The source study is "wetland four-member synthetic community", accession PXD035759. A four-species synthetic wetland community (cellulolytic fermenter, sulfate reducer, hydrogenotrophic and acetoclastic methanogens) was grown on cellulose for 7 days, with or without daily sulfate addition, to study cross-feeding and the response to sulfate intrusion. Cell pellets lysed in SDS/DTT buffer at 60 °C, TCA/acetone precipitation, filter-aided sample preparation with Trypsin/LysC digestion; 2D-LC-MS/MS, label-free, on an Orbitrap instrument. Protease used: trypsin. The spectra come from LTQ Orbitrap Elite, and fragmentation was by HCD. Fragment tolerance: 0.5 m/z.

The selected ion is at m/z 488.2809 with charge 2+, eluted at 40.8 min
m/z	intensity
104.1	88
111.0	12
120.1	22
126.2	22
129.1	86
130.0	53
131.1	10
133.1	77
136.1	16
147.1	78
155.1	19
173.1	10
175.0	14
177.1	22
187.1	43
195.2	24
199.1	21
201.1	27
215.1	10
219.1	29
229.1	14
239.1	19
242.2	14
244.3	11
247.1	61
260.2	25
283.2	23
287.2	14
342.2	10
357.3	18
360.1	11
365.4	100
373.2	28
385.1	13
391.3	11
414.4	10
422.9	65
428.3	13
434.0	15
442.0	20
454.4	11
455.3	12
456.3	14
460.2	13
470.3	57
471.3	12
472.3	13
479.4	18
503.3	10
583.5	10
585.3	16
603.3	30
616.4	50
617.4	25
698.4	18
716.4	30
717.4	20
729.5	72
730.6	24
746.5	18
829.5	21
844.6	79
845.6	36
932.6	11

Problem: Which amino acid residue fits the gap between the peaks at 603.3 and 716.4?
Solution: Gap of 113.1 observed, consistent with residue mass 113.1 for leucine or isoleucine (L/I).

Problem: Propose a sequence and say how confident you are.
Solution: MDLKDLLK, probability 99%

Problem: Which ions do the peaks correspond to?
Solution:
ion	m/z
y1-H2O	129.1
y1	147.1
a2	219.1
b2-H2O	229.1
y2-H2O	242.2
b2	247.1
y2	260.2
b3-H2O	342.2
b3	360.1
y6++	365.4
y3	373.2
y7++	422.9
parent-H2O++	479.4
b5-H2O	585.3
b5	603.3
y5	616.4
y5 M+1	617.4
b6-H2O	698.4
b6	716.4
y6	729.5
y6 M+1	730.6
b7	829.5
y7	844.6
y7 M+1	845.6

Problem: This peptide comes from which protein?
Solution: General stress protein (Ccel_1336, B8I192, Ruminiclostridium cellulolyticum), residues 1 to 8.

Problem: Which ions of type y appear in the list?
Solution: y1, y2, y3, y5, y6 and y7.

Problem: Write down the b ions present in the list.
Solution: b2, b3, b5, b6 and b7.

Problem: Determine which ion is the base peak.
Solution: Ion: y6++. m/z: 365.4. Corresponds to the last 6 residues (LKDLLK), charge 2+.